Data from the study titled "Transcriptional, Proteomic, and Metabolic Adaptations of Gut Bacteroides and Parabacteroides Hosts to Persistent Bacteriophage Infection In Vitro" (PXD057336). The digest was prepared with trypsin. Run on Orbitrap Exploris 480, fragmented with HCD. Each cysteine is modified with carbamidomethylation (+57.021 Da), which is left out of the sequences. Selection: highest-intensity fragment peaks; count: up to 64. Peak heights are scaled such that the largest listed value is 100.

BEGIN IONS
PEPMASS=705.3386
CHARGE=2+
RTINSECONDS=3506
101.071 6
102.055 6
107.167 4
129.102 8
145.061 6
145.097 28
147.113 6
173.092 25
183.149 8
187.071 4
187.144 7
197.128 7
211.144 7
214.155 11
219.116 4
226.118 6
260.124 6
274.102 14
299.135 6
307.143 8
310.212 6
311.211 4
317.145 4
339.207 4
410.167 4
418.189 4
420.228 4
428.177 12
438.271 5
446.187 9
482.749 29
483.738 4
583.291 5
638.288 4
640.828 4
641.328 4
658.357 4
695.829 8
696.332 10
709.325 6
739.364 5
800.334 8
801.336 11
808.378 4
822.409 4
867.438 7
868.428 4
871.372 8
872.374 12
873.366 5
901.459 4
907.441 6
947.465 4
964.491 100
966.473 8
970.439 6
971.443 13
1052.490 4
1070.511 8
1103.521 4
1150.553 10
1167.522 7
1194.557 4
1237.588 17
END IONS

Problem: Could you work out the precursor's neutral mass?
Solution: Neutral mass: 1408.663 Da; formula: (m/z − 1.00728) × 2.

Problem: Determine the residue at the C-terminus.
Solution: That is lysine (K).

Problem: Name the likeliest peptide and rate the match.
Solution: TASGEPGLNYLCK (firm, 99%)

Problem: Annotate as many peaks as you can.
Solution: 102.055: imm. E, 129.102: y1-H2O, 145.061: SG internal, 145.097: a2, 147.113: y1, 173.092: b2, 187.071: GE internal, 260.124: b3, 274.102: SGE internal, 299.135: b4-H2O, 307.143: y2, 317.145: b4, 420.228: y3, 428.177: b5-H2O, 446.187: b5, 482.749: y8^2, 583.291: y4, 658.357: PGLNYL internal, 696.332: precursor-H2O^2, 867.438: y7, 947.465: y8-NH3, 964.491: y8, 1150.553: y10, 1237.588: y11
Likely also present: GAPIVVAGGYGM[Oxidation]GSR (2+), giving 226.118: b3, 438.271: b5, 800.334: y8, 871.372: y9, 970.439: y10